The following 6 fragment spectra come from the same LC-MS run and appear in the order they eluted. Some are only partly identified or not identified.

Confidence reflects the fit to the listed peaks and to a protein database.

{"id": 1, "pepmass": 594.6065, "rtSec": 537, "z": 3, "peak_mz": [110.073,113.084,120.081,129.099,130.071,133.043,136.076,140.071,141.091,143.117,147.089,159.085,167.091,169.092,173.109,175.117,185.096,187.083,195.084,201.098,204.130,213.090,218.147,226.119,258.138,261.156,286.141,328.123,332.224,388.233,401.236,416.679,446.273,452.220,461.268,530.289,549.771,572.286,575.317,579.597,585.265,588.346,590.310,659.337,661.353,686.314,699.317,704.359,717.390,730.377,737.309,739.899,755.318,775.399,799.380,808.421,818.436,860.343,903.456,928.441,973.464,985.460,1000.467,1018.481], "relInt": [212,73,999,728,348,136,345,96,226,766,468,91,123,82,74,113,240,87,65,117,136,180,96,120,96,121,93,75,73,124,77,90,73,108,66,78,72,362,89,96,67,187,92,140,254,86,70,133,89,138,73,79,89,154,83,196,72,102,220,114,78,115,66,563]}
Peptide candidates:
* GEKGDRGDIASQNM(+15.99)MR via the M+1 peak, probability 15%
* GEKGDRGDIASQNMM(+15.99)R via the M+1 peak, probability 10%
The peaks do not settle the modification site.
Peak labels under the best match:
175.117 → y1 +R
928.441 → b9

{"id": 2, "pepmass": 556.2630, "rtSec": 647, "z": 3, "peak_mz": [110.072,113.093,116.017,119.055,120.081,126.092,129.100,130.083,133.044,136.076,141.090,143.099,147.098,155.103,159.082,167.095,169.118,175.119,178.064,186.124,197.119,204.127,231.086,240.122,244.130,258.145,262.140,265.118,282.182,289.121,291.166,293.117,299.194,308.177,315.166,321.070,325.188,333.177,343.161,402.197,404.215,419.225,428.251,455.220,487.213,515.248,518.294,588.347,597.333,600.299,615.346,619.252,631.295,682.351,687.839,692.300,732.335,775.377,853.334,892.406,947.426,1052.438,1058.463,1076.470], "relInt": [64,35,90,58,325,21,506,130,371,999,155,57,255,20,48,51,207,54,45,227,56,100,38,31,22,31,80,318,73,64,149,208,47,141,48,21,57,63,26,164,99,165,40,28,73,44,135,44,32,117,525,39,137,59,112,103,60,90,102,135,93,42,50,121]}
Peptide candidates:
* YEIK(+57.02)EGDC(+57.02)PVQSGK, probability 75%
Peak labels:
291.166 → y3 +SGK
419.225 → y4 +Q
518.294 → y5 +V
615.346 → y6 +P
308.177 → y6++
775.377 → y7 +C(+57.02)
947.426 → y9 +GD
1076.470 → y10 +E
631.295 → y11++ +K(+57.02)
687.839 → y12++ +I
293.117 → b2 +YE
892.406 → b7
1052.438 → b8 +C(+57.02)
732.335 → b12++
186.124 → y2-H2O
402.197 → y4-NH3
597.333 → y6-H2O
1058.463 → y10-H2O
265.118 → a2
315.166 → internal-K(+57.02)E
325.188 → internal-PVQ
428.251 → internal-EIK(+57.02)
487.213 → internal-K(+57.02)EGD
133.044 → imm(C(cam))
136.076 → imm(Y)

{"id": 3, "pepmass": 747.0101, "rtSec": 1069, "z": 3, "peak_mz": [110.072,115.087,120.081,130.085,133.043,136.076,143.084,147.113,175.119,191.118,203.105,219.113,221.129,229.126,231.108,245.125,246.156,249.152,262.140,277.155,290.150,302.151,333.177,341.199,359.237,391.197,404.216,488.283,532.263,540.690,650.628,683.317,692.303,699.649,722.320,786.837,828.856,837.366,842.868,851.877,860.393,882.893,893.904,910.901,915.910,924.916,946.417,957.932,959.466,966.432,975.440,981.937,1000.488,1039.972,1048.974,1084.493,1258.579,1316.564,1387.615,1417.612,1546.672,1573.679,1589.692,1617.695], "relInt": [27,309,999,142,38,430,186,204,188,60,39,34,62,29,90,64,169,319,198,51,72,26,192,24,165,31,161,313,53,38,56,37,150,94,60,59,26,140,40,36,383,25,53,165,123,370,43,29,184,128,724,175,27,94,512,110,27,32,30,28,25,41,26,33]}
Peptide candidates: unassigned

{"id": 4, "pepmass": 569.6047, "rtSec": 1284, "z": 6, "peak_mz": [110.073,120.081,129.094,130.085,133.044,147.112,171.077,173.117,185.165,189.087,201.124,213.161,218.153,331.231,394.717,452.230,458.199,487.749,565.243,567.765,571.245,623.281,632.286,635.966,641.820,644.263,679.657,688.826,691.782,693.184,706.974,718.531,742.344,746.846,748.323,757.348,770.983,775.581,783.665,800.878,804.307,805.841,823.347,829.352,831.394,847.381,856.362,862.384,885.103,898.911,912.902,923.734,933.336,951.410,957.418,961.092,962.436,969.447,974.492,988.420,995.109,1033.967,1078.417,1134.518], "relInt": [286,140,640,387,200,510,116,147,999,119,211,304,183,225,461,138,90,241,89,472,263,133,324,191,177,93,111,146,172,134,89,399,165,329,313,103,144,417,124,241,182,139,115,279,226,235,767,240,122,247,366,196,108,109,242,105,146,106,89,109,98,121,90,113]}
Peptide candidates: unidentified

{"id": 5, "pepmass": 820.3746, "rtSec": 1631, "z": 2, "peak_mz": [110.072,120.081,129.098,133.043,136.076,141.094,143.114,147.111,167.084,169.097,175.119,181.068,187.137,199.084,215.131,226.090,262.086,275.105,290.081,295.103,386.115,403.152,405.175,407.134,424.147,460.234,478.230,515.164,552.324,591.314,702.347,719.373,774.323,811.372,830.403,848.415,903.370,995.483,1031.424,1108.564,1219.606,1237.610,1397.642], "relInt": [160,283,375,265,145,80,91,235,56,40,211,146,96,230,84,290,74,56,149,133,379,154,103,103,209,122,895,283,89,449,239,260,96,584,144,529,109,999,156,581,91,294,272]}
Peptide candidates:
* QNC(+57.02)ELFEQLGE(-18.01)YK, probability 85%
Backbone bonds with an ion: 9 of 12
Peak labels:
147.111 → y1 +K
478.230 → y4 +GE(-18.01)Y
591.314 → y5 +L
719.373 → y6 +Q
848.415 → y7 +E
995.483 → y8 +F
1108.564 → y9 +L
1237.610 → y10 +E
1397.642 → y11 +C(+57.02)
702.347 → y6-NH3
830.403 → y7-H2O
1219.606 → y10-H2O
386.115 → b3-NH3
774.323 → b6-H2O
903.370 → b7-H2O
1031.424 → b8-H2O
811.372 → precursor-H2O++
262.086 → internal-C(+57.02)E-CO
275.105 → internal-E(-18.01)Y
290.081 → internal-C(+57.02)E
405.175 → internal-FEQ
120.081 → imm(F)
133.043 → imm(C(cam))
136.076 → imm(Y)

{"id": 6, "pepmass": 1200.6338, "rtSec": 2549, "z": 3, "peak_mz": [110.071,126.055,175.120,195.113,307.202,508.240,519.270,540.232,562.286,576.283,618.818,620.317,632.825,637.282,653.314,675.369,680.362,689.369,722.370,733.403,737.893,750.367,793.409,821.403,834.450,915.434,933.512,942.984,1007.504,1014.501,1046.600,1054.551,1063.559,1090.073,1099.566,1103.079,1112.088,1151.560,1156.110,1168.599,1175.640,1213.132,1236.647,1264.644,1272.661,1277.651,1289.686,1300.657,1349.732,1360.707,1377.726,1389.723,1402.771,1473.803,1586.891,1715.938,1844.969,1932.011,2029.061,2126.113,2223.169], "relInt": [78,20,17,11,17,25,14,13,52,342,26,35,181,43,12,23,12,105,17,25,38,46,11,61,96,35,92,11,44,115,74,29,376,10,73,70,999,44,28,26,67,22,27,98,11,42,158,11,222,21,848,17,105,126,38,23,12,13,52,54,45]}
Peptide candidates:
* (+26.02)-SGNTFRPEVHLLPPPSEELALNELVTLTC(+57.02)LAR, probability 50%
Peak labels:
175.120 → y1 +R
519.270 → y4 +C(+57.02)LA
620.317 → y5 +T
733.403 → y6 +L
834.450 → y7 +T
933.512 → y8 +V
1046.600 → y9 +L
1175.640 → y10 +E
1289.686 → y11 +N
1402.771 → y12 +L
1473.803 → y13 +A
1586.891 → y14 +L
1715.938 → y15 +E
1844.969 → y16 +E
1932.011 → y17 +S
2029.061 → y18 +P
2126.113 → y19 +P
1063.559 → y19++
2223.169 → y20 +P
1112.088 → y20++
915.434 → b8
1014.501 → b9 +V
1151.560 → b10 +H
576.283 → b10++
1264.644 → b11 +L
632.825 → b11++
1377.726 → b12 +L
689.369 → b12++
737.893 → b13++ +P
942.984 → b17++
1007.504 → b18++ +E
1099.566 → b20++ +LA
1156.110 → b21++ +L
1213.132 → b22++ +N
1277.651 → b23++ +E
1272.661 → y11-NH3
1054.551 → y19-H2O++
1103.079 → y20-H2O++
1360.707 → b12-NH3
680.362 → b12-H2O++
1236.647 → a11
1349.732 → a12
195.113 → internal-PP
508.240 → internal-PPPSE
540.232 → internal-PPSEE
637.282 → internal-PPPSEE
653.314 → internal-PPSEEL
110.071 → imm(H)

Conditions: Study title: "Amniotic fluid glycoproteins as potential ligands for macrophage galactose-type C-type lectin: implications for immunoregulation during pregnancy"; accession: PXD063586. Source organism: Homo sapiens. The study tests whether human amniotic fluid glycoproteins bind the macrophage galactose-type C-type lectin (MGL, CLEC10A), a possible immunoregulatory route during pregnancy. Amniotic fluid proteins were isolated by MGL pull-down and by the GalNAc-binding lectins WFL and VVL, and identified by LC-MS/MS. MGL-isolated proteins were also separated by gel into fractions. Sample details: material: amniotic fluid. The protease used was trypsin. The peptides were measured on Orbitrap Exploris 480.